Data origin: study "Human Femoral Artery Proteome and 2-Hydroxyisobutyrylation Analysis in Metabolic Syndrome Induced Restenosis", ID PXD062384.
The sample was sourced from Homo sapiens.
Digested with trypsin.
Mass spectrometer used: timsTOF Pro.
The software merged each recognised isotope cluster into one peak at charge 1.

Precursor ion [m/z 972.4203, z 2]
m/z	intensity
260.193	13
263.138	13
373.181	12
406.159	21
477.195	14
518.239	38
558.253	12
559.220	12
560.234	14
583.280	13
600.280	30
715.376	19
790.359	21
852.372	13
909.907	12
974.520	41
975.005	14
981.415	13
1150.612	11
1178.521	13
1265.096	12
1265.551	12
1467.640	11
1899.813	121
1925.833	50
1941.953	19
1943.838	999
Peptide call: (+26.02)-TYDATTHFETTC(+57.02)DDIK (35%)
Fragment annotation:
260.193	13	y_2
263.138	13	a_2
373.181	12	none
406.159	21	b_3
477.195	14	b_4
518.239	38	none
558.253	12	none
559.220	12	none
560.234	14	b_5-H2O
583.280	13	none
600.280	30	none
715.376	19	none
790.359	21	none
852.372	13	y_7
909.907	12	none
974.520	41	none
975.005	14	none
981.415	13	y_8
1150.612	11	none
1178.521	13	none
1265.096	12	none
1265.551	12	y_10
1467.640	11	y_12
1899.813	121	none
1925.833	50	none
1941.953	19	none
1943.838	999	none